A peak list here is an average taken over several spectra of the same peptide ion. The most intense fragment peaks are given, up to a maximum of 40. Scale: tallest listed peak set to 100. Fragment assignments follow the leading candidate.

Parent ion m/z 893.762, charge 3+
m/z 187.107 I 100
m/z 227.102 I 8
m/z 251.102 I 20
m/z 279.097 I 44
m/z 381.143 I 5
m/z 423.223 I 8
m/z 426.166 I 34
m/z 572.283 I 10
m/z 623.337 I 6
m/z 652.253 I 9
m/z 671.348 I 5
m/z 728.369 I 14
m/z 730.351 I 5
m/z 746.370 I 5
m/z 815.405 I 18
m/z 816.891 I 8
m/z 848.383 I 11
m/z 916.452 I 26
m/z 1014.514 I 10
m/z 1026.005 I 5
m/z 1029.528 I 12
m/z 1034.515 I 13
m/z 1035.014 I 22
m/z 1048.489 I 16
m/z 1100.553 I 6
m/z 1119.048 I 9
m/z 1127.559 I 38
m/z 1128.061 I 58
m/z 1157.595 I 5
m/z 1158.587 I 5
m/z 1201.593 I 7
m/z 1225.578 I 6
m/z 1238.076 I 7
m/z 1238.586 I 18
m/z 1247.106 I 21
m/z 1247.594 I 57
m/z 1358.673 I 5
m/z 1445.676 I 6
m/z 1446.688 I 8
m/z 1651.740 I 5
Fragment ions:
ion	m/z
y2 +PA	187.107
y5 +HTF	572.283
y6 +V	671.348
y7 +G	728.369
y8 +S	815.405
y9 +T	916.452
y10 +L	1029.528
y12 +GA	1157.595
y14 +NS	1358.673
y20²⁺	1014.514
y22²⁺ +PE	1127.559
b2 +DY	279.097
b3 +F	426.166
b5 +PE	652.253
b7 +PV	848.383
b9 +TV	1048.489
y22-NH3²⁺	1119.048
b23-H2O²⁺	1238.076
b23-NH3²⁺	1238.586
a2	251.102
int(PE)	227.102
int(PEPV)	423.223
int(PEPVTV)	623.337
y22²⁺ iso1	1128.061
y12 iso1	1158.587
Best candidate: DYFPEPVTVSWNSGALTSGVHTFPA [99%]
PTMs: none | Theoretical neutral mass: 2678.2653 Da | Bond coverage: 14 of 24 | Order not shown by the fragments: D1-Y2, P4-E5, P6-V7, T8-V9, S10-W11, N12-S13, G14-A15, H21-F23, P24-A25

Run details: The data were collected using HCD fragmentation.